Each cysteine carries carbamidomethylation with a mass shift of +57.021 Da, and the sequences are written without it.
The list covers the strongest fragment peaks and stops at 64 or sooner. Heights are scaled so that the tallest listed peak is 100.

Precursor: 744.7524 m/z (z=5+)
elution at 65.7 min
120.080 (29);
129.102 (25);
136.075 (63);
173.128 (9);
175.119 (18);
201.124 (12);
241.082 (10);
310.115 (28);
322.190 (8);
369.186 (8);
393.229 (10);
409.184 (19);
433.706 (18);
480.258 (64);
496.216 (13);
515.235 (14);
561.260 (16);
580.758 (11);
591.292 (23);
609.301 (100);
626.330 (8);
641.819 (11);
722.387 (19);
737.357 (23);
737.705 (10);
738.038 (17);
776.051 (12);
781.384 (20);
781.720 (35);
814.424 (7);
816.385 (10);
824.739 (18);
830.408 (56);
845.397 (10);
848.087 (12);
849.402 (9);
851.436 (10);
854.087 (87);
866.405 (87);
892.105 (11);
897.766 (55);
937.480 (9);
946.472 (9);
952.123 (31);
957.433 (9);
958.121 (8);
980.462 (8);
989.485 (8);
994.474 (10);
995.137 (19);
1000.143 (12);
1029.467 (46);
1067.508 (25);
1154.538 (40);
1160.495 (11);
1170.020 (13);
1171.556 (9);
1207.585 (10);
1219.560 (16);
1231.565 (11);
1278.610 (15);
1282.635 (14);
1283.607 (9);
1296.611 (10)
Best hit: DGHVSLQEYMAFMISRETENVKSSEEIESAFR, confident
Chemical formula: C159H247N43O56S2 | Theoretical neutral mass: 3718.7243 Da | Precursor error: +0.3 ppm | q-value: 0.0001 | Protein: Spectrin alpha chain, non-erythrocytic 1 (SPTAN1, Q13813) | Position in protein: 2383-2414 | Taxon: Homo sapiens | Precursor neutral mass: 3718.726 Da | Residues the ladder does not order: D1-H3, I14-N20, I27-E28
Peak labels: 120.080 -> Imm-F, 136.075 -> Imm-Y, 173.128 -> SL-CO internal, 175.119 -> y1, 201.124 -> SL internal, 310.115 -> b3, 322.190 -> y2, 369.186 -> b7++, 393.229 -> y3, 409.184 -> b4, 433.706 -> b8++, 480.258 -> y4, 496.216 -> b5, 515.235 -> b9++, 580.758 -> b10++, 591.292 -> b6-H2O, 609.301 -> b6, 641.819 -> y11++, 722.387 -> y6, 737.357 -> b7, 737.705 -> y19+++, 738.038 -> y19+++ M+1, 781.384 -> y20+++, 781.720 -> y20+++ M+1, 830.408 -> y21+++, 851.436 -> y7, 854.087 -> y22+++, 866.405 -> b8, 897.766 -> y23+++, 952.123 -> y24+++, 980.462 -> y8, 995.137 -> y25+++, 1000.143 -> b26+++, 1029.467 -> b9, 1067.508 -> y9, 1154.538 -> y10, 1160.495 -> b10, 1170.020 -> b20++, 1171.556 -> y20++, 1219.560 -> b21++, 1231.565 -> b11, 1282.635 -> y11, 1283.607 -> b22++

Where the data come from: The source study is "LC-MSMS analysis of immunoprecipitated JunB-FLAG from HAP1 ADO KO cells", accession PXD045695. Material from Homo sapiens was analysed. Conditions of this sample: strain: HAP1; material: cells; genotype: ADO knockout, transfected with JUNB-FLAG plasmid; health: chronic myelogenous leukemia derived cell line; treatment: non-targeting control siRNA; dose: 25 nM siRNA; medium: IMDM; extract: JUNB-FLAG immunoprecipitation (Flag-Trap), Arg-C digest. Spectra were recorded on Orbitrap Eclipse using HCD fragmentation.